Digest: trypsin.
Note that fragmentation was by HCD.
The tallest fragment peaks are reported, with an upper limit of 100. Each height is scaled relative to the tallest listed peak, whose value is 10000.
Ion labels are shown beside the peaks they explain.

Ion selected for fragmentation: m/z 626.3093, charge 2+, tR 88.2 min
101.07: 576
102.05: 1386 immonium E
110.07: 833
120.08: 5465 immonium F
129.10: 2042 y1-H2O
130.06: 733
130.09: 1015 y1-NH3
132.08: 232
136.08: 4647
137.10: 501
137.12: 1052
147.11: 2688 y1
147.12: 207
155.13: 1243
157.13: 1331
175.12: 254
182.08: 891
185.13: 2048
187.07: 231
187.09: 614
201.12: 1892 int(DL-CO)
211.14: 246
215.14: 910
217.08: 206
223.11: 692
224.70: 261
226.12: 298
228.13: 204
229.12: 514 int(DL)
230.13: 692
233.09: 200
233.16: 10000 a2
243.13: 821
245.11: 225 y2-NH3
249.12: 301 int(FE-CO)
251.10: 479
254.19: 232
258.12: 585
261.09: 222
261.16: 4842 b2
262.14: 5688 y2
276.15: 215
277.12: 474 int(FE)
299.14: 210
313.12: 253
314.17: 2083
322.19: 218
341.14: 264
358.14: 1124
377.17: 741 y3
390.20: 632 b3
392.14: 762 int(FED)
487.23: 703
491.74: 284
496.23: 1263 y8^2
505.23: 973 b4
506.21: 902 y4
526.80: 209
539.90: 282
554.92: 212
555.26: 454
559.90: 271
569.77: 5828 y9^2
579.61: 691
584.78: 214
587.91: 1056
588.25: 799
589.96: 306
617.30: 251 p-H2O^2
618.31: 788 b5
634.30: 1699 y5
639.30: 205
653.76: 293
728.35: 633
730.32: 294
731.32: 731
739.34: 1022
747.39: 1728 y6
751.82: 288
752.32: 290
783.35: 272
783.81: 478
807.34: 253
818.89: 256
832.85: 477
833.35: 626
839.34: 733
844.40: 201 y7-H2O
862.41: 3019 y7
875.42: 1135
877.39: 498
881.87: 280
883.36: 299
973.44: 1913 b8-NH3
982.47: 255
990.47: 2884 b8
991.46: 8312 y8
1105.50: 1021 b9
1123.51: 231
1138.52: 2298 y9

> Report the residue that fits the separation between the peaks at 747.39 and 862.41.
Between the peaks lies a gap of 115.02, matching aspartate (D), for which the residue mass is 115.03.

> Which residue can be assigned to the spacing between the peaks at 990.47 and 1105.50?
The gap amounts to 115.03; the matching residue is aspartate (D) at residue mass 115.03.

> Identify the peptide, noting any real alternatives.
LFEDLKEDDK [99%]

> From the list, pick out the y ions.
y1, y2, y3, y4, y5, y6, y7, y8 and y9.